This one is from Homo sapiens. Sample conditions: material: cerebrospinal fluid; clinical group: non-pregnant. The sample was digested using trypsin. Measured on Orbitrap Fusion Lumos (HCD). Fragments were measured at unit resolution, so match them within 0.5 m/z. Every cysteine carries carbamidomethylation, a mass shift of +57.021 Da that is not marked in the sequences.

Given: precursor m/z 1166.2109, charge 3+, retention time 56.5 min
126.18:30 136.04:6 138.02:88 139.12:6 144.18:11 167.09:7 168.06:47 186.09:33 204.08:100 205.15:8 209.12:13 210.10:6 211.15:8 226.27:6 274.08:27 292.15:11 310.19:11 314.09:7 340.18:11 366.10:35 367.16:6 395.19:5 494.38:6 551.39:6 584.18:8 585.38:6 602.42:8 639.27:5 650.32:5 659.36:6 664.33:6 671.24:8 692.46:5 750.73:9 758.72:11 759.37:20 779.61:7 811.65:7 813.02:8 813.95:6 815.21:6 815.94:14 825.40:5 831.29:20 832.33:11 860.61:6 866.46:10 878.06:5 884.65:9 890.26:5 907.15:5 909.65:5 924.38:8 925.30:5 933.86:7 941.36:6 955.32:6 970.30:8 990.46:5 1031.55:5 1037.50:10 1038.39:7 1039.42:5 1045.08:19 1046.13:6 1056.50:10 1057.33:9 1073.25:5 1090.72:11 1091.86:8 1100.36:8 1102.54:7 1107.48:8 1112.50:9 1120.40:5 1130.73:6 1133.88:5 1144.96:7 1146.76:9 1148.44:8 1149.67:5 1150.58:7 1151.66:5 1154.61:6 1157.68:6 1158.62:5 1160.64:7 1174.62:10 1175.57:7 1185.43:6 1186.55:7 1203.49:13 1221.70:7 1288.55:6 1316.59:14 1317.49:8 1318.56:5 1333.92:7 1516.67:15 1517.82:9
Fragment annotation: y2-H2O at 186.09; y2 at 204.08; b2 at 209.12; b3 at 340.18; b5 at 584.18; b6 at 671.24; y6 at 692.46; b7 at 831.29; b7 isotope at 832.33; b16^2+ at 884.65; b17^2+ at 933.86; y17^2+ at 970.30; b18^2+ at 990.46; y9 at 1037.50; b9 at 1056.50; y20^2+ at 1090.72; y10 at 1174.62; y10 isotope at 1175.57; b10-H2O at 1185.43; b10 at 1203.49; b11 at 1316.59; b11 isotope at 1317.49; y13 at 1516.67; y13 isotope at 1517.82
First choice: AHMEDSCPQFLGPSPLVIPMNHETDVNFQGK selected as M+1 (good)
Modifications: only the fixed ones; Formula: C152H231N41O48S3; Matched intensity: 32%; Cleavages seen: 16 of 30; Protein: Plexin-B2 (PLXNB2, O15031); Protein positions: 660-690; Taxon: Homo sapiens; Residues whose order the peaks leave open: A1-H2, E4-D5, P8-Q9, G12-S14, P15-L16, P19-N21, E23-D25, V26-Q29, G30-K31